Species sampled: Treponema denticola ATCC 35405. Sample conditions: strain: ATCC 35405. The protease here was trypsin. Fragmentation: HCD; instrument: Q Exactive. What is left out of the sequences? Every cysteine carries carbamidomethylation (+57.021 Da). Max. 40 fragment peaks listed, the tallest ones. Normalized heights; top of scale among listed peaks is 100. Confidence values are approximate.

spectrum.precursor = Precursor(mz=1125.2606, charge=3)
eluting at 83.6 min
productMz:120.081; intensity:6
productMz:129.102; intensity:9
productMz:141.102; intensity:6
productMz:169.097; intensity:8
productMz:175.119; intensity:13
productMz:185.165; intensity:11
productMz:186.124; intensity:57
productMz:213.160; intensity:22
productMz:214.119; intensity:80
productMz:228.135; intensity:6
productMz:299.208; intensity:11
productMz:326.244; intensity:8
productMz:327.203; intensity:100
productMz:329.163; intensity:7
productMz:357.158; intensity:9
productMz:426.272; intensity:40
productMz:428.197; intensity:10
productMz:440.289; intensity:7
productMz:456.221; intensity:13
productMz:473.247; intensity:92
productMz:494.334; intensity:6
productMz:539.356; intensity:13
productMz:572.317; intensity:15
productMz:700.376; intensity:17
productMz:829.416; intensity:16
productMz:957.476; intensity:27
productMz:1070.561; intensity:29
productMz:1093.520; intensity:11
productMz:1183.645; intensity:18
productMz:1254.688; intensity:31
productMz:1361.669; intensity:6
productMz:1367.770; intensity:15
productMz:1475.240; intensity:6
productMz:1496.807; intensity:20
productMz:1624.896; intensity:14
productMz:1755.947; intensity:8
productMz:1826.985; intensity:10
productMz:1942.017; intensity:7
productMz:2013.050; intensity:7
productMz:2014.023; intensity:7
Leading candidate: NVLVLLTDMTNFADAMKEIAIIQEQVPSNR
How sure: 99%
Modified residues: none; Molecular formula: C147H245N39O47S2; Bonds covered: 21 of 29; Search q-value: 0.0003; Protein match: V-type ATP synthase beta chain (atpB, Q73M29); Location: 231-260; Order not shown by the fragments: N1-V2, T7-F12, P27-N29
Peak labels: 120.08 Imm-F; 175.12 y1; 185.17 internal VL-CO; 186.12 a2; 213.16 internal VL; 214.12 b2; 228.14 internal QV; 299.21 a3; 326.24 internal LVL; 327.20 b3; 426.27 b4; 456.22 y4-NH3; 473.25 y4; 539.36 b5; 572.32 y5; 700.38 y6; 829.42 y7; 957.48 y8; 1070.56 y9; 1183.65 y10; 1254.69 y11; 1361.67 y24(2+); 1367.77 y12; 1496.81 y13; 1624.90 y14; 1755.95 y15; 1826.99 y16; 1942.02 y17; 2013.05 y18